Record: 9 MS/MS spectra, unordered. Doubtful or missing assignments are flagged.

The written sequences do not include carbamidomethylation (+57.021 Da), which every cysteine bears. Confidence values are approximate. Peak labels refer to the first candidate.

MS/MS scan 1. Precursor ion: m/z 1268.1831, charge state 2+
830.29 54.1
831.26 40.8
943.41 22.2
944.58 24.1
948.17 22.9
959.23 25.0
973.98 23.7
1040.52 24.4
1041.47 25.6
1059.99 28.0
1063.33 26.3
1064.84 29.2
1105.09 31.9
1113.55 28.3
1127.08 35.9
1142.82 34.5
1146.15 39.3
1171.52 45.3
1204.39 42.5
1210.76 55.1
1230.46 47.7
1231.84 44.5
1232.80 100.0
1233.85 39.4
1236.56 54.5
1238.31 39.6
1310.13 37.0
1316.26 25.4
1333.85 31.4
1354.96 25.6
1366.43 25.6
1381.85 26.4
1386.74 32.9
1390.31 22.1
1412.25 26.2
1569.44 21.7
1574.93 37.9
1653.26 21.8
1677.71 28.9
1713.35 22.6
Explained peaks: y7 = 830.29, y8 = 943.41, y14 = 1677.71, b9-H2O = 1040.52, b13-H2O = 1574.93
Potential peptides: {"FILELIETVYEEILDLEANLR": "tentative, 60%", "other": "tentative, 40%"}

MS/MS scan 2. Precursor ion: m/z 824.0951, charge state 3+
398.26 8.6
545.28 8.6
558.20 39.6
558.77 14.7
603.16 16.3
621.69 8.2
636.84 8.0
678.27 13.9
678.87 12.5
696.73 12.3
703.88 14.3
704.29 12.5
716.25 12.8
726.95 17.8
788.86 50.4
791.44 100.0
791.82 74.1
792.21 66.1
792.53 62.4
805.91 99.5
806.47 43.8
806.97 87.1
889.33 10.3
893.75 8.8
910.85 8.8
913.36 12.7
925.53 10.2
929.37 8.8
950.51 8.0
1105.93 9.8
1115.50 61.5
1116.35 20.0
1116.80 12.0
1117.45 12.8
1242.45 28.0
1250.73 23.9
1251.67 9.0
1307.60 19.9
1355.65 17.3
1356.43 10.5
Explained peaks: y5 = 545.28, y8 = 889.33, y10 = 1115.50, y10²⁺ = 558.20, y16²⁺ = 893.75, y17²⁺ = 950.51, b9 = 913.36, b12 = 1242.45, b12²⁺ = 621.69, b13 = 1355.65, b13²⁺ = 678.27, b15²⁺ = 791.44, b14²⁺ or y13-H2O²⁺ = 726.95, y10+i = 1116.35
Potential peptides: {"GSALDQLLDSIELPEGWTGLLDK": "fairly confident, 90%"}
Modified residues: none; Intensity explained: 33%; Source protein: Ribosome biogenesis protein ERB1 (ERB1, Q04660); Organism: Saccharomyces cerevisiae

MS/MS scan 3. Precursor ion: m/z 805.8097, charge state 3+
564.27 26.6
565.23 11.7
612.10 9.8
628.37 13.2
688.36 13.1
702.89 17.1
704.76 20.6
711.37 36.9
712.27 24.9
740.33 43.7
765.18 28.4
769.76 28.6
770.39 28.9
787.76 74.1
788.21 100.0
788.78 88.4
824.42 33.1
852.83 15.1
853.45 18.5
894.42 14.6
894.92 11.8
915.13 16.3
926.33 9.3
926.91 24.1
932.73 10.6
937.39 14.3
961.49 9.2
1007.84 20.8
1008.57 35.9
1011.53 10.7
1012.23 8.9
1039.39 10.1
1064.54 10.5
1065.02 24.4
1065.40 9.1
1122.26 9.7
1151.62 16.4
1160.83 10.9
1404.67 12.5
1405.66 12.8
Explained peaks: y4 = 564.27, y5 = 711.37, y6 = 824.42, y7 = 937.39, y8 = 1008.57, y11 = 1404.67, y11²⁺ = 702.89, y15²⁺ = 894.92, y20²⁺ = 1151.62, b6 = 628.37, b10 = 1011.53, b14²⁺ = 740.33, b16²⁺ = 853.45, b17²⁺ = 926.33, b19²⁺ = 1065.02, y4+i = 565.23, y11+i = 1405.66
Potential peptides: {"ISNLTVINGVPIWALIFYLLR": "fairly confident, 90%"}
Modified residues: none; Intensity explained: 37%; Source protein: Nucleoporin NIC96 (NIC96, P34077); Organism: Saccharomyces cerevisiae

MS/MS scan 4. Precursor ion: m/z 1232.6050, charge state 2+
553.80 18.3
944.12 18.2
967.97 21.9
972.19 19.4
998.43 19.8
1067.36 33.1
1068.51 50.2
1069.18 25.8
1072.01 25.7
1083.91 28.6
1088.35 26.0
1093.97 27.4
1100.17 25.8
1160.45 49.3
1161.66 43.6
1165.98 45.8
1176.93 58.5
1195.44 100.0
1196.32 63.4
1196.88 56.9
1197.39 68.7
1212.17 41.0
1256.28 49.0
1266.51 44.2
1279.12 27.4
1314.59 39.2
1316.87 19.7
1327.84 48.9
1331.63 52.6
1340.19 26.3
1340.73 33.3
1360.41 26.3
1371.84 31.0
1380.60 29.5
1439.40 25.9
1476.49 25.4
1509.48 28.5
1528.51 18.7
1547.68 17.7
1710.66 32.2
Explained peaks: y10 = 1067.36, b13-NH3 = 1380.60
Potential peptides: {"WIAQGLSDADLNLSTDMAISNTK": "tentative, 60%", "other": "tentative, 40%"}

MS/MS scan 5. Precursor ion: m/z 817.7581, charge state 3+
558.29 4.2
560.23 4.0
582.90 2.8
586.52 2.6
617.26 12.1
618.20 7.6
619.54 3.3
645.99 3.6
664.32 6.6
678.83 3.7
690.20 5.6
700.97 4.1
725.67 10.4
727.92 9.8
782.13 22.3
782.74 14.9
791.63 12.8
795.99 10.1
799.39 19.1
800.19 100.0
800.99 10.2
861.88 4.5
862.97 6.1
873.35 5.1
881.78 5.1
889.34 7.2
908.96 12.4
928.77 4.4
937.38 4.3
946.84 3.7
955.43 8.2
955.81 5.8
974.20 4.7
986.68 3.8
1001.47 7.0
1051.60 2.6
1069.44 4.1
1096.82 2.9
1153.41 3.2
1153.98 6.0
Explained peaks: y4 = 560.23, y5 = 617.26, y9 = 1001.47, y16²⁺ = 955.43, b6 = 690.20, b12²⁺ = 725.67, b13²⁺ = 782.13, y7-H2O = 799.39, y7-NH3 = 800.19, b16-H2O²⁺ = 908.96
Potential peptides: {"AGWDIFGWFRDVLASLGLWNK": "fairly confident, 90%"}
Modified residues: none; Intensity explained: 54%; Source protein: Small COPII coat GTPase SAR1 (SAR1, P20606); Organism: Saccharomyces cerevisiae

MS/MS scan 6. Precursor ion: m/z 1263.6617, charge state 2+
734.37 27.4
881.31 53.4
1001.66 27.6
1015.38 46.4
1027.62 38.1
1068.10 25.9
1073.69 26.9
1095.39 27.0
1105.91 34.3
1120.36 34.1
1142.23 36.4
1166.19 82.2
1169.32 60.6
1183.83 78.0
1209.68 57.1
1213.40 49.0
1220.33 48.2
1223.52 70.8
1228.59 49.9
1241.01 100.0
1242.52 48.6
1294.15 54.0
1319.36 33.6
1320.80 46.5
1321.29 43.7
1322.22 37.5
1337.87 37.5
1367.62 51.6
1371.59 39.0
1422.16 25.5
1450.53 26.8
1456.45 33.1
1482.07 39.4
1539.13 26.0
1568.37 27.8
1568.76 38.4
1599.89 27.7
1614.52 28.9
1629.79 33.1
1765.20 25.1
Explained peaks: y6 = 734.37, y7 = 881.31, y9 = 1095.39, y10 = 1242.52, y11 = 1371.59, y22²⁺ = 1213.40
Potential peptides: {"TGLAAIVSTVIEEFTLFMDIAER": "fairly confident, 90%"}
Modified residues: none; Intensity explained: 14%; Source protein: Nucleoporin NUP49/NSP49 (NUP49, Q02199); Organism: Saccharomyces cerevisiae

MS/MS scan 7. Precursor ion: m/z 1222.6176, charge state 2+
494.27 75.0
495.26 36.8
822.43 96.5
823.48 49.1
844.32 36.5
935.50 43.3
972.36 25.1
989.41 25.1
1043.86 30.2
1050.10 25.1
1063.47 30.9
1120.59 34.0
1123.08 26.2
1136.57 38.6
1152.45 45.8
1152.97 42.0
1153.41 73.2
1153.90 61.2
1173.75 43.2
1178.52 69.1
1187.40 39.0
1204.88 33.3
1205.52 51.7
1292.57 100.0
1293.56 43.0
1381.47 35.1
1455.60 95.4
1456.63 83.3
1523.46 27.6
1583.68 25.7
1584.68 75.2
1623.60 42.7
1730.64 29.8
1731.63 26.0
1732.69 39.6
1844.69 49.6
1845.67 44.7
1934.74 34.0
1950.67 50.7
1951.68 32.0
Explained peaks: y4 = 494.27, y7 = 822.43, y8 = 935.50, y9 = 1063.47, y10 = 1178.52, y11 = 1292.57, y12 = 1455.60, y13 = 1583.68, y14 = 1730.64, y15 = 1844.69, y17²⁺ = 1043.86, b8 = 989.41, b9 = 1152.45, b11 = 1381.47, b16 = 1950.67, b7-NH3 = 844.32, b8-NH3 = 972.36, y7+i = 823.48, y11+i = 1293.56, y12+i = 1456.63, y14+i = 1731.63, y15+i = 1845.67, b16+i = 1951.68
Potential peptides: {"MNILQNFQYNDQINTIFLSK": "confident, 99%"}
Modified residues: none; Intensity explained: 61%; Source protein: General transcription and DNA repair factor IIH helicase/translocase subunit XPB/SSL2 (SSL2, Q00578); Organism: Saccharomyces cerevisiae

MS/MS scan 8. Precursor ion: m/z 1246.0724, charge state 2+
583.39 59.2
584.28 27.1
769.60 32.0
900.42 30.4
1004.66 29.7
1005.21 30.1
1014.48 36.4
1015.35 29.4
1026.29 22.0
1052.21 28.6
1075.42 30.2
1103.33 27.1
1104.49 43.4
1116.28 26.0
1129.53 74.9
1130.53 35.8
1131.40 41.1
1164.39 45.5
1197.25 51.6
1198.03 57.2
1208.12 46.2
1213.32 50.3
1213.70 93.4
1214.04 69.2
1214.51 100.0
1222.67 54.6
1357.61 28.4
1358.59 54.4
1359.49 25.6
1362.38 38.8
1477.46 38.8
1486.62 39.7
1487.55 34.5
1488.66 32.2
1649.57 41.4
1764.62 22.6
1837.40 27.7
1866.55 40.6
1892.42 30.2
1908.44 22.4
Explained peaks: y5 = 583.39, y8 = 900.42, y9 = 1014.48, y10 = 1129.53, y12 = 1357.61, y13 = 1486.62, y14 = 1649.57, y15 = 1764.62, y17²⁺ = 1026.29, y19²⁺ = 1164.39, b7 = 1005.21, b10 = 1362.38, b11 = 1477.46, b14 = 1837.40, b15 = 1908.44, b8-H2O = 1116.28, y5+i = 584.28, y9+i = 1015.35, y10+i = 1130.53, y13+i = 1487.55
Potential peptides: {"YFEWTDYEDLDNMDAPLIIK": "confident, 99%"}
Modified residues: none; Intensity explained: 43%; Source protein: Superkiller protein 3 (SKI3, P17883); Organism: Saccharomyces cerevisiae

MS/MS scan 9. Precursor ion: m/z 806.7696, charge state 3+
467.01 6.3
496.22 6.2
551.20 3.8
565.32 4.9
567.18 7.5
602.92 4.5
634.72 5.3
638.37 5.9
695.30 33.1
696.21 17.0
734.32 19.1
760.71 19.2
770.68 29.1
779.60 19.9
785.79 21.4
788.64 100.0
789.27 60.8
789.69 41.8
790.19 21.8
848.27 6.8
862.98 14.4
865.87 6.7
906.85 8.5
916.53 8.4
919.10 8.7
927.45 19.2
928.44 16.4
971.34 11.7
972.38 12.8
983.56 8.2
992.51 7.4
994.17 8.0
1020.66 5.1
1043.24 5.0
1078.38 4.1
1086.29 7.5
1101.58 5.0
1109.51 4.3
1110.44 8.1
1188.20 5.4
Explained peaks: y4 = 496.22, y5 = 567.18, y6 = 638.37, y7 = 695.30, y9 = 971.34, y14²⁺ = 770.68, y20²⁺ = 1109.51, b9 = 992.51, b15²⁺ = 862.98, y7+i = 696.21
Potential peptides: {"LSPYLFTGILQTLYLGAADFSK": "fairly confident, 90%"}
Modified residues: none; Intensity explained: 22%; Source protein: Medium-chain fatty acid ethyl ester synthase/esterase 2 (EHT1, P38295); Organism: Saccharomyces cerevisiae

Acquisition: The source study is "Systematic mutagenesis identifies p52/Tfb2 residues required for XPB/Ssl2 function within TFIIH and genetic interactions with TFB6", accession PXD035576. Source organism: Saccharomyces cerevisiae. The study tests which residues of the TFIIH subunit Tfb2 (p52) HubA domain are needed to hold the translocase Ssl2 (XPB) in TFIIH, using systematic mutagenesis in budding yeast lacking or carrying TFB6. Peptides were produced with trypsin as the protease. Instrument = Orbitrap Eclipse. Fragment m/z values are accurate only to about 0.5.